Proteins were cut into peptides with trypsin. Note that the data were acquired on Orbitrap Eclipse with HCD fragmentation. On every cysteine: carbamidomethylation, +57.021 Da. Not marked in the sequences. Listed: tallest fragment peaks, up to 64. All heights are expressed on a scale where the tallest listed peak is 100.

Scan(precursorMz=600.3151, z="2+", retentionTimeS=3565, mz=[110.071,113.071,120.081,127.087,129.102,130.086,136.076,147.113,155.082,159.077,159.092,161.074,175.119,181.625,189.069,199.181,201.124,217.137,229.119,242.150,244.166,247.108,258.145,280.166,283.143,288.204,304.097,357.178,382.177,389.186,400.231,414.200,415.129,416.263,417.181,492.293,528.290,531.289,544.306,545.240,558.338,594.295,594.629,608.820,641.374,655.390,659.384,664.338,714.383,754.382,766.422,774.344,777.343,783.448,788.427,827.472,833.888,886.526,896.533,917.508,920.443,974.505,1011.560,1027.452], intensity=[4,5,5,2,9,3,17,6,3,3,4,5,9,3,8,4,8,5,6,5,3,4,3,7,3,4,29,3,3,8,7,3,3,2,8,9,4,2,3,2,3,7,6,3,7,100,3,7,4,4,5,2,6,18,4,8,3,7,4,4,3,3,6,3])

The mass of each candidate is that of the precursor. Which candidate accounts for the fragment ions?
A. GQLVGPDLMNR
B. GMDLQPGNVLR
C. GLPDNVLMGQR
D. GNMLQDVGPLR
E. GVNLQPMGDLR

Choice B, GMDLQPGNVLR. How many b and y ions does each candidate match? 1 for A, 11 for B, 1 for C, 2 for D and 2 for E.

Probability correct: 0.99
Peak annotations: PG-CO internal (127.087); PG internal (155.082); a2 (161.074); y1 (175.119); b2 (189.069); DL-CO internal (201.124); DL internal (229.119); LQ internal (242.150); QPG internal (283.143); y2 (288.204); b3 (304.097); DLQ internal (357.178); a4 (389.186); b4 (417.181); b5 (545.240); y5 (558.338); y6 (655.390); y7-NH3 (766.422); y7 (783.448); y8 (896.533); y9 (1011.560)